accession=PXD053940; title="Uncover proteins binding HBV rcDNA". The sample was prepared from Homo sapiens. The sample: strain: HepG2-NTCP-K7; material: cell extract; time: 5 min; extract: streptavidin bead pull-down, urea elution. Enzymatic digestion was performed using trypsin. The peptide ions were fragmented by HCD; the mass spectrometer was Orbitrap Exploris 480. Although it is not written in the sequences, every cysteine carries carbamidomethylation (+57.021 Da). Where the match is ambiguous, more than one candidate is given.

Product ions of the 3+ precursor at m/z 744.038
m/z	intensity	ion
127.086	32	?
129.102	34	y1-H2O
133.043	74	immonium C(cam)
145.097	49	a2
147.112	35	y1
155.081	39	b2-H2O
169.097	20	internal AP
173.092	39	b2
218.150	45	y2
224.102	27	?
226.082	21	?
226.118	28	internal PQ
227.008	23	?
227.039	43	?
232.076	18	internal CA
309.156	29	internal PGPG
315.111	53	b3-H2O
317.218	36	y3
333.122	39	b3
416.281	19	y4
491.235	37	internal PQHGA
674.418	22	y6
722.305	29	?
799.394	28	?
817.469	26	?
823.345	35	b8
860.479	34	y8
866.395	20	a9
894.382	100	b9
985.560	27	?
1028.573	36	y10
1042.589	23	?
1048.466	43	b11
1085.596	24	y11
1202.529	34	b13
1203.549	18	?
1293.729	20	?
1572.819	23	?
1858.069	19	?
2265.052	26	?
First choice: ATCAPQHGAPGPGPADASK[Carbamyl]VVAK
Confidence: probable
PTMs: carbamylation on K19
Molecular formula: C94H152N30O31S
Theoretical neutral mass: 2229.0960 Da
Explained intensity: 71%
Cleavages seen: 13 of 22
Protein: Filamin-A (FLNA, P21333)
Location: 2541-2563